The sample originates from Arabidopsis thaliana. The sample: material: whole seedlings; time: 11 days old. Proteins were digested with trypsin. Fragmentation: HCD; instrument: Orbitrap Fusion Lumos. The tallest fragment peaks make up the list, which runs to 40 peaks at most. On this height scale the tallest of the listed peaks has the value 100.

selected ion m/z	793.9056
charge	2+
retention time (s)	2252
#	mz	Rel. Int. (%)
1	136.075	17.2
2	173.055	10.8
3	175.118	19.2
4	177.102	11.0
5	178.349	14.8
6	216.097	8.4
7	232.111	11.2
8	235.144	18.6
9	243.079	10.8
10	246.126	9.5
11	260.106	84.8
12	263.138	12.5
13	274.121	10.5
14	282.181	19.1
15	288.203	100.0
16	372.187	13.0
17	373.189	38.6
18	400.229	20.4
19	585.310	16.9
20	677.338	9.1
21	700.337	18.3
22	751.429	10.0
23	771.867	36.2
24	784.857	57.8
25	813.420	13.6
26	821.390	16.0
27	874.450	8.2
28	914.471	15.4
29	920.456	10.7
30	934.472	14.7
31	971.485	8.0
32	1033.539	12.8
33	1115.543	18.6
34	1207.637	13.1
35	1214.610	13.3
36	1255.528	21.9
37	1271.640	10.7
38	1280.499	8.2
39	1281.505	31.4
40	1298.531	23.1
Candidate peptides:
- VC(cam)IVGSGPAAHTAAIY	90%
Monoisotopic mass: 1585.7923 Da
Explained intensity: 25%
Cleavages seen: 5 of 15
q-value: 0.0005
Residues whose order the peaks leave open: V1-C2, G5-S6, P8-Y16
Fragment assignments: 136.075 -> Y immonium, 232.111 -> a2, 260.106 -> b2, 373.189 -> b3, 914.471 -> y9, 971.485 -> y10, 1115.543 -> y12, 1214.610 -> y13